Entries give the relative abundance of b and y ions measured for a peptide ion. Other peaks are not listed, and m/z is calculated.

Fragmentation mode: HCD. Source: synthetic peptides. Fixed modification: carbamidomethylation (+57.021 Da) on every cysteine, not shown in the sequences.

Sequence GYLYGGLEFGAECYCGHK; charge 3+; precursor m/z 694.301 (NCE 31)
  147.113;160 "y1"
  221.092;780 "b2"
  284.172;40 "y2"
  334.176;420 "b3"
  341.193;140 "y3"
  501.224;190 "y4"
  541.213;70 "y9++"
  614.747;290 "y10++"
  664.287;170 "y5"
  679.269;180 "y11++"
  735.811;60 "y12++"
  764.321;170 "y13++"
  792.832;590 "y14++"
  824.318;270 "y6"
  874.364;440 "y15++"
  930.906;50 "y16++"
  953.360;380 "y7"
  1024.397;230 "y8"
  1081.419;1000 "y9"
  1228.487;700 "y10"
  1357.530;290 "y11"

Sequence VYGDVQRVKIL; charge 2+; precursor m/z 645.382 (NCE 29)
  132.102;20 "y1"
  245.186;220 "y2"
  263.139;330 "b2"
  320.160;80 "b3"
  373.281;100 "y3"
  409.711;20 "b7++"
  428.292;30 "y7++"
  435.187;140 "b4"
  459.246;20 "b8++"
  472.349;20 "y4"
  485.806;20 "y8++"
  514.317;210 "y9++"
  523.293;290 "b9++"
  534.256;40 "b5"
  579.835;1000 "b10++"
  595.848;460 "y10++"
  628.450;70 "y5"
  662.314;20 "b6"
  756.509;150 "y6"
  818.416;100 "b7"
  855.577;150 "y7"
  917.484;170 "b8"
  970.604;80 "y8"
  1027.626;790 "y9"
  1045.579;290 "b9"
  1190.689;130 "y10"

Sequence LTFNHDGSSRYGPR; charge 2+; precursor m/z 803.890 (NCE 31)
  175.119;100 "y1"
  215.139;70 "b2"
  329.193;100 "y3"
  440.225;320 "y8++"
  476.250;20 "b4"
  492.257;130 "y4"
  497.739;40 "y9++"
  566.268;150 "y10++"
  613.309;100 "b5"
  623.290;30 "y11++"
  696.824;120 "y12++"
  728.336;810 "b6"
  747.348;80 "y13++"
  879.443;1000 "y8"
  994.470;20 "y9"
  1115.523;80 "b10"

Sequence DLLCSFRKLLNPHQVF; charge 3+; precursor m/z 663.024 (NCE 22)
  166.086;500 "y1"
  797.930;1000 "b13++"
  861.959;1000 "b14++"

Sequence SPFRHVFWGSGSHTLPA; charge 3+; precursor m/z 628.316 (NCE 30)
  185.092;20 "b2"
  187.108;1000 "y2"
  300.192;60 "y3"
  313.169;60 "y6++"
  362.698;130 "b6++"
  436.232;160 "b7++"
  488.262;30 "b4"
  529.272;110 "b8++"
  557.783;50 "b9++"
  601.299;20 "b10++"
  625.320;170 "b5"
  673.325;50 "b12++"
  682.352;10 "y7"
  724.389;110 "b6"
  741.855;90 "b13++"
  769.384;40 "y8"
  792.379;170 "b14++"
  826.405;130 "y9"
  848.921;150 "b15++"
  849.929;70 "y15++"
  871.457;120 "b7"
  1012.485;40 "y10"
  1057.537;20 "b8"
  1159.553;10 "y11"
  1258.612;10 "b11"
  1345.644;20 "b12"

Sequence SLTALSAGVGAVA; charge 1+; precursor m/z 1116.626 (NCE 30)
  201.123;192 "b2"
  302.171;438 "b3"
  373.208;1000 "b4"
  473.272;205 "y6"
  486.292;589 "b5"
  573.324;329 "b6"
  701.383;891 "b8"
  800.451;507 "b9"
  857.473;288 "b10"
  928.510;411 "b11"

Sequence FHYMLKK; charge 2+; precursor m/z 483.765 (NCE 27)
  147.113;340 "y1"
  275.208;110 "y2"
  285.135;960 "b2"
  388.292;70 "y3"
  410.231;870 "y6++"
  448.198;270 "b3"
  519.332;150 "y4"
  579.238;160 "b4"
  682.396;1000 "y5"
  692.323;260 "b5"
  819.455;70 "y6"
  820.417;100 "b6"

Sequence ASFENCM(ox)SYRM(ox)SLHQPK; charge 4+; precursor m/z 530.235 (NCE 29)
  147.113;194 "y1"
  159.076;667 "b2"
  244.166;570 "y2"
  255.145;65 "y4++"
  355.203;108 "y6++"
  372.224;75 "y3"
  506.771;140 "y8++"
  509.283;280 "y4"
  523.904;280 "y12+++"
  561.918;828 "y13+++"
  588.303;161 "y9++"
  604.932;570 "y14+++"
  622.367;65 "y5"
  631.819;409 "y10++"
  653.955;850 "y15+++"
  682.966;226 "y16+++"
  705.337;312 "y11++"
  785.352;473 "y12++"
  842.374;1000 "y13++"
  856.435;108 "y7"
  906.895;613 "y14++"

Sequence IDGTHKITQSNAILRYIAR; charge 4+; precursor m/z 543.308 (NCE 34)
  175.119;160 "y1"
  229.118;140 "b2"
  246.156;20 "y2"
  286.140;30 "b3"
  396.248;40 "y6++"
  452.790;50 "y7++"
  488.309;90 "y8++"
  522.303;30 "y4"
  524.246;10 "b5"
  545.330;120 "y9++"
  549.662;70 "y14+++"
  588.846;370 "y10++"
  595.348;370 "y15+++"
  629.030;60 "y16+++"
  642.358;140 "b17+++"
  648.038;430 "y17+++"
  652.341;80 "b6"
  652.875;210 "y11++"
  666.037;30 "b18+++"
  686.380;1000 "y18+++"
  703.399;510 "y12++"
  759.941;620 "y13++"
  765.425;10 "b7"
  823.989;340 "y14++"
  892.518;40 "y15++"